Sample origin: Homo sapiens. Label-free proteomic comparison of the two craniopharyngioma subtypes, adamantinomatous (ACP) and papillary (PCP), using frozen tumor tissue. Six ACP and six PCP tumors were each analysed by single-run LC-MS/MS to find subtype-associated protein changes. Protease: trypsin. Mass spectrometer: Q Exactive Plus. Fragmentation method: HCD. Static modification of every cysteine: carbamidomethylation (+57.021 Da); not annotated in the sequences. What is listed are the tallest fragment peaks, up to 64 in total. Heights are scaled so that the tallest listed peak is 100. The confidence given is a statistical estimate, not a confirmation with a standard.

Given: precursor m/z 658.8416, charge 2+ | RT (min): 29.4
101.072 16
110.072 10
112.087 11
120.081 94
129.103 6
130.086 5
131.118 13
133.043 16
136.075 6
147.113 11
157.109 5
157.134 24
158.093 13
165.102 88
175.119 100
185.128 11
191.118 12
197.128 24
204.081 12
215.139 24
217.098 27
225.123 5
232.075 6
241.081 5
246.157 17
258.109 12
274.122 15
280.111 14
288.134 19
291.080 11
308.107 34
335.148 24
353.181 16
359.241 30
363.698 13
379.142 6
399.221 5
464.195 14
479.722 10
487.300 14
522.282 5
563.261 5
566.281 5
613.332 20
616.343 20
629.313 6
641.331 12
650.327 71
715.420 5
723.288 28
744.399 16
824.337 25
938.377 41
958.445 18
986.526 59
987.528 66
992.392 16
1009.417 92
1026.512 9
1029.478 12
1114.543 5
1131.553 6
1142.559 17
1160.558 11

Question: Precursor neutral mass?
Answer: The expression (m/z − 1.00728) × 2 evaluates to 1315.669 Da.

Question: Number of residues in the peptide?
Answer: Its length is 11 residues.

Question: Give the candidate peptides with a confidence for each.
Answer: RLCAQEAEALR (high)

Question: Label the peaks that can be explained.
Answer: [(175.119, "y1 +R"), (359.241, "y3 +AL"), (1160.558, "y10"), (629.313, "b5"), (958.445, "b8 +EAE"), (479.722, "b8++"), (1029.478, "b9 +A"), (1142.559, "b10 +L"), (157.109, "y1-H2O"), (158.093, "y1-NH3"), (563.261, "b10-NH3++"), (650.327, "parent-NH3++"), (101.072, "Q immonium"), (112.087, "R-NH3 immonium"), (133.043, "C(cam) immonium")]

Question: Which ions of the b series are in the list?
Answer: b5, b8, b9 and b10.

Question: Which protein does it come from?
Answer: Synemin (SYNM, O15061), residues 228 to 238.

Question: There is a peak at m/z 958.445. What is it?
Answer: The ion b8 gives the peak at m/z 958.445; it corresponds to the first 8 residues (RLCAQEAE), charge 1+.